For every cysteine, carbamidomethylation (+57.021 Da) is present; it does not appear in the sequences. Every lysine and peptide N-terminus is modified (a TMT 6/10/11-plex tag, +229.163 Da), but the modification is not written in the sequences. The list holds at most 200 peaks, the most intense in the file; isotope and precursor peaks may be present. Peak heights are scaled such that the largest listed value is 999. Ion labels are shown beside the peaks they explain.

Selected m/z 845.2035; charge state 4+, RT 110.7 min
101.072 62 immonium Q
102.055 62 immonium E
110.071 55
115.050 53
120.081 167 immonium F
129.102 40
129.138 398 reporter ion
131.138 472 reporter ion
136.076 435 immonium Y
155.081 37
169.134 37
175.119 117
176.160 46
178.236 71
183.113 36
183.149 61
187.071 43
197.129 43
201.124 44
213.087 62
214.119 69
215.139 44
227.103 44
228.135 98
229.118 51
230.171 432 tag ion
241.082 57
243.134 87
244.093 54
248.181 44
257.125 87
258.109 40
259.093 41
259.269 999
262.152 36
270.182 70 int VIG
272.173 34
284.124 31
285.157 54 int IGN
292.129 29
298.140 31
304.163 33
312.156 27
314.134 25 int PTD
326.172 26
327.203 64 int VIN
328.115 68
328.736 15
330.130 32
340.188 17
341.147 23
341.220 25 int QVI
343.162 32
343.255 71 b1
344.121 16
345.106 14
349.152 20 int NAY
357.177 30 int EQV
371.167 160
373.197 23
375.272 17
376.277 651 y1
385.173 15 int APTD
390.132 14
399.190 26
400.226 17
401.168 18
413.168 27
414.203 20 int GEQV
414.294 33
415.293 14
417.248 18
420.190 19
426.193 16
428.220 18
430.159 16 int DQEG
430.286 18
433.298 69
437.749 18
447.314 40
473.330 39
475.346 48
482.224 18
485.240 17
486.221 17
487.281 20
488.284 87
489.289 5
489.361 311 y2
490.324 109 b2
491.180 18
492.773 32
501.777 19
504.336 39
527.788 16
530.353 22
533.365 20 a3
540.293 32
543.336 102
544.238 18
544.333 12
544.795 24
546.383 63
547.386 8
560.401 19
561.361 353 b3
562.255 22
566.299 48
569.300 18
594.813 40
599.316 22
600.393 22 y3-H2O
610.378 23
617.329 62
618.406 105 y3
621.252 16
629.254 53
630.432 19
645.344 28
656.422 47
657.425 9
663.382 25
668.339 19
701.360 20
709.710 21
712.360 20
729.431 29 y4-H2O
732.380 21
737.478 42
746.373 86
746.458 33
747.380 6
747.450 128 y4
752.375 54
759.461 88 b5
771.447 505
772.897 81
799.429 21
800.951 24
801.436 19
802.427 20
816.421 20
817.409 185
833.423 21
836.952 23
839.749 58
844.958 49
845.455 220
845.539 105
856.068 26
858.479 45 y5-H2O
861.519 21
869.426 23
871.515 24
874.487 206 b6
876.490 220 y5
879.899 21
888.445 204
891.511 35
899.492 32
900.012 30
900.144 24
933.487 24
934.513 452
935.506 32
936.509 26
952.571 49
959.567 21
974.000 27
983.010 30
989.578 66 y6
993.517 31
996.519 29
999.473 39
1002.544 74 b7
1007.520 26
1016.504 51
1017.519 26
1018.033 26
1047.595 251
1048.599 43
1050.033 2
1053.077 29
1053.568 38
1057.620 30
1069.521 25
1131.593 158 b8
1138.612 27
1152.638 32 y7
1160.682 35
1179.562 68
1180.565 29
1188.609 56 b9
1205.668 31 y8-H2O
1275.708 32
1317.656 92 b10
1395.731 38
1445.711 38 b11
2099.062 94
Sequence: IFAPTDQEGEQVINVIGNAYIEEEIK
Conf.: very strong, 99%
Modified residues: only the fixed ones
Theoretical neutral mass: 3376.7808 Da
Matched intensity: 39%
Organism: Bacillus subtilis
Observed mass: 3376.785 Da
Residues whose order the peaks leave open: P4-T5, V12-A19

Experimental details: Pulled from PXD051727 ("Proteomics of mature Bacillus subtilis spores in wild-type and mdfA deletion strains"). In terms of species, the sample is from Bacillus subtilis PY79. Recorded for this sample: strain: PY79; material: mature spores; extract: high pH reversed-phase peptide fraction; fraction: 3. Digestion was done with trypsin. Instrument: Orbitrap Fusion.